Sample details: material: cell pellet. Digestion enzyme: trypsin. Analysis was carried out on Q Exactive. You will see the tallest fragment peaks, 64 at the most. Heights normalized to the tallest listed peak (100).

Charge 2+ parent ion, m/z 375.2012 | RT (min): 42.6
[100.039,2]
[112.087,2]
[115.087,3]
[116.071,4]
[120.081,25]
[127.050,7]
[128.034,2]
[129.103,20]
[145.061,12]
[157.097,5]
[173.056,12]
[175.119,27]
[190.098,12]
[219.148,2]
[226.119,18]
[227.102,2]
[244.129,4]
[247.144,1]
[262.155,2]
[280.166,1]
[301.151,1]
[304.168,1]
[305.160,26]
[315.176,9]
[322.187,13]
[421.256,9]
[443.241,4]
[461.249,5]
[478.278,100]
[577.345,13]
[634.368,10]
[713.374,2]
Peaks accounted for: {"175.119": "y1 +R", "322.187": "y2 +F", "421.256": "y3 +V", "478.278": "y4 +G", "577.345": "y5 +V", "634.368": "y6 +G", "173.056": "b2 +N(deam)G", "305.160": "y2-NH3", "461.249": "y4-NH3", "145.061": "a2", "244.129": "a3", "129.103": "int GV-CO", "157.097": "int GV", "219.148": "int VF-CO", "247.144": "int VF", "304.168": "int GVF", "112.087": "imm. R-NH3", "120.081": "imm. F"}
Shortlist:
1) N(deam)GVGVFR (99%)
Mods: deamidation on N1; Chemical formula: C33H52N10O10; Calculated monoisotopic mass: 748.3868 Da; Mass error: +1.4 ppm; Explained intensity: 81%; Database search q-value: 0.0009; Precursor neutral mass: 748.388 Da